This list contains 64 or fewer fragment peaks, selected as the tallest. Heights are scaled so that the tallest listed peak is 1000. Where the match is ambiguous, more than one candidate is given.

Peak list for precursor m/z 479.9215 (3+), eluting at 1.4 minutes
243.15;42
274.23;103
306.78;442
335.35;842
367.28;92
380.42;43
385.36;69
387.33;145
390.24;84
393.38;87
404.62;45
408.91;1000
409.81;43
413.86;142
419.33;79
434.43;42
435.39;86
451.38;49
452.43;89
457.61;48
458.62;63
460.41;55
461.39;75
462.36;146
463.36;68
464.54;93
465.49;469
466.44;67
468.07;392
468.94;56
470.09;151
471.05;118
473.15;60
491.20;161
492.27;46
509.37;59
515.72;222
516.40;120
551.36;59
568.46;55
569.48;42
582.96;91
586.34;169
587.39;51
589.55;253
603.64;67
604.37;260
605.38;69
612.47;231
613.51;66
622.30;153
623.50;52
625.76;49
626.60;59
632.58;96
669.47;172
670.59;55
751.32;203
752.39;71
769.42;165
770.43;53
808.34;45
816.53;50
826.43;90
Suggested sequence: EMFTLFGPQLVR (probable, 95%)
Modified residues: none; Measured neutral mass: 1436.743 Da
Fragment annotation:
243.15  b2-H2O
274.23  y2
306.78  y5(2+)
335.35  y6(2+)
385.36  b6(2+)
387.33  y3
390.24  b3-H2O
408.91  y7(2+)
413.86  b7(2+)
462.36  b8(2+)
465.49  y8(2+)
491.20  b4-H2O
492.27  b4-H2O M+1
509.37  b4
515.72  y9(2+)
582.96  b10(2+)
589.55  y10(2+)
604.37  b5-H2O
605.38  b5-H2O M+1
612.47  y5
613.51  y5 M+1
622.30  b5
632.58  b11(2+)
669.47  y6
670.59  y6 M+1
769.42  b6
770.43  b6 M+1
816.53  y7
826.43  b7

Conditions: The digestion used trypsin. Mass spectrometer: LTQ Orbitrap Velos. Fragments were measured at unit resolution, so match them within 0.5 m/z.